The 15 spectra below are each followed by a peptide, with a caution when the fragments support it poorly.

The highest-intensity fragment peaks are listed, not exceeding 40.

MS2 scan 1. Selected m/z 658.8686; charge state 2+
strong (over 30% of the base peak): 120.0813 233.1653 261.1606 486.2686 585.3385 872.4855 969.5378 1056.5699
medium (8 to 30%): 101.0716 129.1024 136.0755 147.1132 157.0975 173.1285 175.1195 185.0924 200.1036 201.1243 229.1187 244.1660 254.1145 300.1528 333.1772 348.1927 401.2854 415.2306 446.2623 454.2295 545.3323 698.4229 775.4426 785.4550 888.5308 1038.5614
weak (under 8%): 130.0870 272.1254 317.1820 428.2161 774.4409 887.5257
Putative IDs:
1) FLSPSSLVAGNPK | 0.90
Elemental formula: C60H97N15O18
Error: +6.9 ppm
Bond coverage: 10 of 12
Source protein: Fimbrin (SMACR_06170, A0A8S8ZRL9)
Position in protein: 366-378
Ion assignments:
F immonium: 120.08
y1-H2O: 129.10
y1-NH3: 130.09
y1: 147.11
int. SP-CO: 157.10
int. LS-CO: 173.13
int. SP: 185.09
int. LS: 201.12
a2: 233.17
y2: 244.17
int. SPS-H2O: 254.11
b2: 261.16
int. SPS: 272.13
b3: 348.19
y4: 415.23
y5: 486.27
y6: 585.34
y7: 698.42
y8: 785.46
y9: 872.49
y10: 969.54
y11-H2O: 1038.56
y11: 1056.57

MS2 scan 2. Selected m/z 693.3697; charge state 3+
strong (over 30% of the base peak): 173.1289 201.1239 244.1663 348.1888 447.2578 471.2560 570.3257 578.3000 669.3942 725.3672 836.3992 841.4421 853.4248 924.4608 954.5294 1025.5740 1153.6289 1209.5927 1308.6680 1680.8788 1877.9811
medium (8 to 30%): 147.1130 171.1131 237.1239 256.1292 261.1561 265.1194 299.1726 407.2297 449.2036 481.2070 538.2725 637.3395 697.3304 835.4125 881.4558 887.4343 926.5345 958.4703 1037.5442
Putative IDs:
1) VTPTSK(+57.02)VVGDLAQFMVSNK | 0.70
2) other | 0.30
Ion assignments:
y1: 147.11
a2: 173.13
b2: 201.12
y2: 261.16
y3: 348.19
y4: 447.26
int. PTSK(+57.02): 471.26
int. PTSK(+57.02)V: 570.33
y5: 578.30
int. PTSK(+57.02)VV: 669.39
y6: 725.37
y7-H2O: 835.41
y7-NH3: 836.40
y7: 853.42
y8: 924.46
b9: 926.53
y9: 1037.54
y11: 1209.59
y12: 1308.67
y17: 1877.98

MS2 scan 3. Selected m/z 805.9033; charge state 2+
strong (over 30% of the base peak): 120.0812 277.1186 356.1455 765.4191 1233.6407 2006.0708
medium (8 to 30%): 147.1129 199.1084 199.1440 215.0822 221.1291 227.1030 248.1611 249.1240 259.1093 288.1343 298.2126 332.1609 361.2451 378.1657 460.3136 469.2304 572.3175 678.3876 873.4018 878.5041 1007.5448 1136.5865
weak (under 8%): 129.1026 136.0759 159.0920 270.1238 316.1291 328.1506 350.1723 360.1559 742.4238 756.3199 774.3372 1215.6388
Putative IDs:
1) (+27.99)-TFTPEEISSMVLTK | 0.70
2) T(+27.99)FTPEEISSMVLTK | 0.20
3) other | 0.10
Source protein: Heat shock protein 70 (SMACR_08900, A0A8S8ZGZ7)
Position in protein: 111-124
Ion assignments (first sequence):
F immonium: 120.08
y1-H2O: 129.10
y1: 147.11
int. TP: 199.11
int. PE: 227.10
y2: 248.16
a2: 249.12
b2-H2O: 259.11
b2: 277.12
int. TPE: 328.15
a3: 350.17
int. PEE: 356.15
b3-H2O: 360.16
y3: 361.25
b3: 378.17
y4: 460.31
int. PEEI: 469.23
y6: 678.39
y7: 765.42
y8: 878.50
y9: 1007.54
y10: 1136.59
y11-H2O: 1215.64
y11: 1233.64

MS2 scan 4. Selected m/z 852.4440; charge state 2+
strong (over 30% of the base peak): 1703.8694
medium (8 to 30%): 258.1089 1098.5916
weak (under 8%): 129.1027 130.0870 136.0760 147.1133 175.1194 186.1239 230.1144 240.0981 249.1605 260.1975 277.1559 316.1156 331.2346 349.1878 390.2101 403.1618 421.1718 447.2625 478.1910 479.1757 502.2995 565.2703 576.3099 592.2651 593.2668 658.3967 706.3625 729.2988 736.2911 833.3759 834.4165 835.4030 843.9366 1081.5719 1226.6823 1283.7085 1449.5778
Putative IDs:
1) (+27.99)-GATYGKPTNQGVNQLK | 0.65
2) GAT(+27.99)YGKPTNQGVNQLK | 0.20
Source protein: Ribosomal protein L15 (SMACR_02458, A0A8S8ZS62)
Position in protein: 78-93
Ion assignments (first sequence):
y1-H2O: 129.10
y1-NH3: 130.09
Y immonium: 136.08
y1: 147.11
a3: 230.11
b3-H2O: 240.10
b3: 258.11
y2: 260.20
int. YGK: 349.19
b4-H2O: 403.16
b4: 421.17
b5: 478.19
y4: 502.30
y10-NH3: 1081.57
y10: 1098.59
y11: 1226.68
y12: 1283.71
p: 1703.87

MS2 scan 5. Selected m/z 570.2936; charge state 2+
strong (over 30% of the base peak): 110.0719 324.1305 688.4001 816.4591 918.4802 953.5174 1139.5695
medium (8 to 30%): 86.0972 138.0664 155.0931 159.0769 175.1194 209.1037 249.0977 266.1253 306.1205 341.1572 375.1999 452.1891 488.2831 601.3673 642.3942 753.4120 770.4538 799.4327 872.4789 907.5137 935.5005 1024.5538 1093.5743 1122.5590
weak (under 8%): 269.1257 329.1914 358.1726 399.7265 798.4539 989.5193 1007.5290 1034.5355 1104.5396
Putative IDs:
1) DAHQSLLAT(+27.99)R | 0.90
Elemental formula: C47H78N16O17
Error: -0.4 ppm
Bond coverage: 8 of 9
Source protein: Pyruvate carboxylase (SMACR_05967, A0A8S8ZUM7)
Position in protein: 545-554
Ion assignments:
L/I immonium: 86.10
H immonium: 110.07
a2: 159.08
y1: 175.12
int. AH: 209.10
int. HQ: 266.13
b3-H2O: 306.12
b3: 324.13
y3-NH3: 358.17
y3: 375.20
y7-H2O²⁺: 399.73
b4: 452.19
y4: 488.28
y5: 601.37
y6: 688.40
y7-H2O: 798.45
y7-NH3: 799.43
y7: 816.46
y8-H2O: 935.50
y8: 953.52
y9-NH3: 1007.53
y9: 1024.55

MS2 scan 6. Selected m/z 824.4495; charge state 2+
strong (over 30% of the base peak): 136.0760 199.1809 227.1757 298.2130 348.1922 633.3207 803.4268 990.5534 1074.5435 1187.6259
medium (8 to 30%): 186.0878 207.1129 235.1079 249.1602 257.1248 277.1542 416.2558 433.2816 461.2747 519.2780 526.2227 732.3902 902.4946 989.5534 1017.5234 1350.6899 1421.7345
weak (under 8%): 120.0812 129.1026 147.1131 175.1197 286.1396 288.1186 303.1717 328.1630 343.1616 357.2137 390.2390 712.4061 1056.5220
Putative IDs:
1) LLAYLGDVAVNGSS(+27.99)IK | 0.55
2) LLAYLGDVAVNGS(+27.99)SIK | 0.30
Source protein: Pyruvate carboxylase (SMACR_05967, A0A8S8ZUM7)
Position in protein: 464-479
Ion assignments (first sequence):
y1-H2O: 129.10
Y immonium: 136.08
y1: 147.11
a2: 199.18
int. AY-CO: 207.11
b2: 227.18
int. AY: 235.11
int. YL-CO: 249.16
int. YL: 277.15
int. LGD: 286.14
b3: 298.21
int. GDVA: 343.16
int. LAY: 348.19
y3-H2O: 357.21
a4: 433.28
b4: 461.27
y5: 519.28
y6: 633.32
y7: 732.39
y8: 803.43
y9: 902.49
y10: 1017.52
y11: 1074.54
y12: 1187.63
y13: 1350.69
y14: 1421.73

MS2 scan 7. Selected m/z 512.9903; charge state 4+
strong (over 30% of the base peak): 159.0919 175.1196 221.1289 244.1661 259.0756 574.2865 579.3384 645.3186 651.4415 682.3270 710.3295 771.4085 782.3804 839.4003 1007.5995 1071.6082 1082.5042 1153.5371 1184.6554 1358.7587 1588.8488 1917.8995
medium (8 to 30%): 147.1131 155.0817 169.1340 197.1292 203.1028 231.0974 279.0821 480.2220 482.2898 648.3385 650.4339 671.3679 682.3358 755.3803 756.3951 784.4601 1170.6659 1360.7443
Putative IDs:
1) MDVH(+57.02)AVWAGWGHASENPK | 0.50
2) MD(+57.02)VHAVWAGWGHASENPK | 0.20
3) other | 0.30
Ion assignments (first sequence):
y1: 147.11
W immonium: 159.09
y2: 244.17
int. DVH(+57.02)A: 480.22
y5: 574.29
y6: 645.32
a6: 682.34
b6: 710.33
y7: 782.38
y8: 839.40
y10: 1082.50
y11: 1153.54
y17: 1917.90

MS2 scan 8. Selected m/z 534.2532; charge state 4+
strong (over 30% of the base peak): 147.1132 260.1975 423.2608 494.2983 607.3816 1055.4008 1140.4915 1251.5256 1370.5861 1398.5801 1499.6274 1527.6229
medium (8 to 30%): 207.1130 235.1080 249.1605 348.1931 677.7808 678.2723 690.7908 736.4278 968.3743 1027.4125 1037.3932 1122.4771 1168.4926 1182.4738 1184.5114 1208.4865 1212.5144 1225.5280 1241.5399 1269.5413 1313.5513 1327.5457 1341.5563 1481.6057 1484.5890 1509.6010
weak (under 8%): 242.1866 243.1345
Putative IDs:
1) ADLEMQIESLTEELAYLK and a calcium ion in place of two protons (+37.947 Da), position not fixed by the fragments | 0.90
Source protein: Keratin, type I cytoskeletal 10 (KRT10, P13645)
Position in protein: 267-284
Ion assignments:
y1: 147.11
int. AY-CO: 207.11
int. AY: 235.11
y2-H2O: 242.19
int. LE: 243.13
y2: 260.20
int. LAY: 348.19
y3: 423.26
y4: 494.30
y5: 607.38
y6: 736.43
b8: 968.37
a9: 1027.41
b9-H2O: 1037.39
b9: 1055.40
a10: 1140.49
b10: 1168.49
a11: 1241.54
b11-H2O: 1251.53
b11: 1269.54
a12: 1370.59
b12: 1398.58
a13: 1499.63
b13-H2O: 1509.60
b13: 1527.62

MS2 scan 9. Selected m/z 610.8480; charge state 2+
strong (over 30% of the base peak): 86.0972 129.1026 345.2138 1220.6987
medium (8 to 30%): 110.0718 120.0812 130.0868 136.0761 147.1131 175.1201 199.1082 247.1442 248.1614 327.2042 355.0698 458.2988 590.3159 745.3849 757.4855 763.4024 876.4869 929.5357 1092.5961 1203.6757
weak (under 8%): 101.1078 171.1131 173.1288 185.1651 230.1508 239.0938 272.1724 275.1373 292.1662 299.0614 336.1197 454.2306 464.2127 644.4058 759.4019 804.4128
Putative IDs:
1) KYGDLSVLPTK | 0.99
Elemental formula: C56H93N13O17
Error: +0.2 ppm
Bond coverage: 8 of 10
Source protein: Pyruvate carboxylase (SMACR_05967, A0A8S8ZUM7)
Position in protein: 995-1005
Specificity: one end was not made by the enzyme
Ion assignments:
L/I immonium: 86.10
a1: 101.11
y1-H2O: 129.10
y1-NH3: 130.09
Y immonium: 136.08
y1: 147.11
int. PT-CO: 171.11
int. PT: 199.11
y2-H2O: 230.15
y2: 248.16
b2-NH3: 275.14
b2: 292.17
y3-H2O: 327.20
int. YGD: 336.12
y3: 345.21
y4: 458.30
b4: 464.21
y6: 644.41
b7-H2O: 745.38
y7: 757.49
b7: 763.40
b8: 876.49
y9: 929.54
y10: 1092.60
p: 1220.70

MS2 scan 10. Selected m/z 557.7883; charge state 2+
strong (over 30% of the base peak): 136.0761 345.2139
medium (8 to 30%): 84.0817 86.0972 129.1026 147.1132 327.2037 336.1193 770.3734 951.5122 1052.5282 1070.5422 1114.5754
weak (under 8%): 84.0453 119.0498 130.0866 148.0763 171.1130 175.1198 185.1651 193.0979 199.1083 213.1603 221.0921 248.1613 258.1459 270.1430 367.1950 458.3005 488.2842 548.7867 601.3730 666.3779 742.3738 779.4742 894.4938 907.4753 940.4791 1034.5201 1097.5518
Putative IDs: unidentified

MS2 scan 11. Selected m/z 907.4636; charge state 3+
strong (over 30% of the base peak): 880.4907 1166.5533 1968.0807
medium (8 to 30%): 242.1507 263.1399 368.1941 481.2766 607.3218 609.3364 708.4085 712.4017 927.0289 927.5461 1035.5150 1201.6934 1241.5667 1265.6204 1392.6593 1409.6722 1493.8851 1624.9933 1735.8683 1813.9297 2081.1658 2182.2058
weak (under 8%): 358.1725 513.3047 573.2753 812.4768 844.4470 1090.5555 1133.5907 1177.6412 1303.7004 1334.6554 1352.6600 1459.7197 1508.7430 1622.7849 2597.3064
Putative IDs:
1) LQVEHPTTEMVSGVNLPAAQLQVAMG | 0.90
Elemental formula: C117H194N32O38S2
Error: +0.6 ppm
Bond coverage: 10 of 25
Source protein: Biotin carboxylase (SMACR_09567, A0A8S8ZG96)
Position in protein: 376-401
Specificity: one end was not made by the enzyme
Ion assignments:
b2: 242.15
int. SGVN: 358.17
int. PAAQ: 368.19
int. PAAQL: 481.28
b5: 607.32
int. PAAQLQ: 609.34
b9: 1035.52
b10: 1166.55
b11: 1265.62
b12-H2O: 1334.66
b12: 1352.66
b13-NH3: 1392.66
b13: 1409.67
b14: 1508.74
b15: 1622.78
b16: 1735.87

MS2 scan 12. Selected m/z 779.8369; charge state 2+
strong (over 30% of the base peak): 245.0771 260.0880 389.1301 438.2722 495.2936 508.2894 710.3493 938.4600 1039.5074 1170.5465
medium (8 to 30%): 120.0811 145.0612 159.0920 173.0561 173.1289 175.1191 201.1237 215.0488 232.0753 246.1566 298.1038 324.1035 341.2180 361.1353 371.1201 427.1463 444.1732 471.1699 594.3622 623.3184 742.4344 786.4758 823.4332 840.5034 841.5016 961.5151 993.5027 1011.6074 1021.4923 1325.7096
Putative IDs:
1) SGDEMTS(+27.99)LSDYVAR | 0.90
Elemental formula: C63H99N17O27S
Error: -1.6 ppm
Bond coverage: 11 of 13
Source protein: Histidine kinase/HSP90-like ATPase domain-containing protein (SMACR_04445, A0A8S8ZWW4)
Position in protein: 449-462
Ion assignments:
b2: 145.06
int. GD: 173.06
int. LS-CO: 173.13
y1: 175.12
int. LS: 201.12
int. DE: 245.08
y2: 246.16
b3: 260.09
a4: 361.14
b4-H2O: 371.12
b4: 389.13
y4: 508.29
y5: 623.32
y6: 710.35
y7: 823.43
y8: 938.46
y9-H2O: 1021.49
y9: 1039.51
y10: 1170.55

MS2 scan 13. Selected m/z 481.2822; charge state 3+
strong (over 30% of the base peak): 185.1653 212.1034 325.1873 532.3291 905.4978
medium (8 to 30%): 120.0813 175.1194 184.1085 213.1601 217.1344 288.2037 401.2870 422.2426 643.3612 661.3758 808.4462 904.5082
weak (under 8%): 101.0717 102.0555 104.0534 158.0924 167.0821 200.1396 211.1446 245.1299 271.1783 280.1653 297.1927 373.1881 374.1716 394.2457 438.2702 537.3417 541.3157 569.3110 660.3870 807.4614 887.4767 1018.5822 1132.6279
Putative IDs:
1) LVPNIPFQ(+0.98)MLLR | 0.95
Elemental formula: C68H112N16O16S
Error: +5.9 ppm
Bond coverage: 10 of 11
Source protein: Pyruvate carboxylase (SMACR_05967, A0A8S8ZUM7)
Position in protein: 606-617
Ion assignments:
M immonium: 104.05
F immonium: 120.08
y1-NH3: 158.09
y1: 175.12
int. PN-CO: 184.11
a2: 185.17
int. IP: 211.14
int. PN: 212.10
b2: 213.16
int. PF-CO: 217.13
int. PF: 245.13
y2-NH3: 271.18
y2: 288.20
int. PNI: 325.19
int. PFQ(+0.98): 374.17
y3: 401.29
int. PNIP: 422.24
y4: 532.33
b5: 537.34
int. PNIPF: 569.31
y5: 661.38
y6: 808.45
y7: 905.50
y8: 1018.58
y9: 1132.63

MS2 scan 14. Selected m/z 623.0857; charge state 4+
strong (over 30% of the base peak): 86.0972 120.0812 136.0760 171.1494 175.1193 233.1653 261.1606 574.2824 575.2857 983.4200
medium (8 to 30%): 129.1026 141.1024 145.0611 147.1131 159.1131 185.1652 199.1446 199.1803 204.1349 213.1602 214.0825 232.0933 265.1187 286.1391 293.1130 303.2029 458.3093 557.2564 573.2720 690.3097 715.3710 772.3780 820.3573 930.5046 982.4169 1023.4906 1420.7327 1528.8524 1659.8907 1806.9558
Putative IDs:
1) VVGDLAQFMVSNK(+57.02)LNKDDVLAR | 0.30
2) other | 0.70
Ion assignments:
L/I immonium: 86.10
F immonium: 120.08
a2: 171.15
y1: 175.12
b2: 199.14
int. GDL: 286.14
y4: 458.31
y8: 930.50
y13: 1528.85
y14: 1659.89
y15: 1806.96

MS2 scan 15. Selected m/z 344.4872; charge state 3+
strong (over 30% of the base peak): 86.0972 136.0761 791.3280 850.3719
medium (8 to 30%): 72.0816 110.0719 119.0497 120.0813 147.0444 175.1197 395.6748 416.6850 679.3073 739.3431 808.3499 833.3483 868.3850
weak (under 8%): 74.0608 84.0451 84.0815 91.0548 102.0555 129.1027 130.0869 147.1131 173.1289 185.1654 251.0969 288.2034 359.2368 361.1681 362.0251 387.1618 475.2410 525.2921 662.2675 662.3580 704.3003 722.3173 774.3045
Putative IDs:
1) YENEVALR, carrying a calcium ion in place of two protons (+37.947 Da) at an undetermined site | 0.90
Source protein: Keratin, type I cytoskeletal 10 (KRT10, P13645)
Position in protein: 238-245
Ion assignments:
V immonium: 72.08
E-H2O immonium: 84.05
L/I immonium: 86.10
E immonium: 102.06
Y immonium: 136.08
y1: 175.12
y2: 288.20
y3: 359.24
y6-H2O²⁺: 361.17
y6-NH3: 722.32
y6: 739.34
y7-H2O: 850.37
y7: 868.39

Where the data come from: Organism of origin: Sordaria macrospora. The study establishes TurboID-based proximity labeling (BioID) in the filamentous fungus Sordaria macrospora, using the STRIPAK complex interactor SCI1 as bait. Four biological replicates of a deletion strain complemented with SCI1-TurboID and four of a control strain expressing free TurboID were biotin-boosted, and biotinylated proteins were affinity-enriched and quantified label-free. Protease used: trypsin. Instrument = Q Exactive HF. Fragment peaks have been charge-reduced to 1+ wherever their charge could be determined.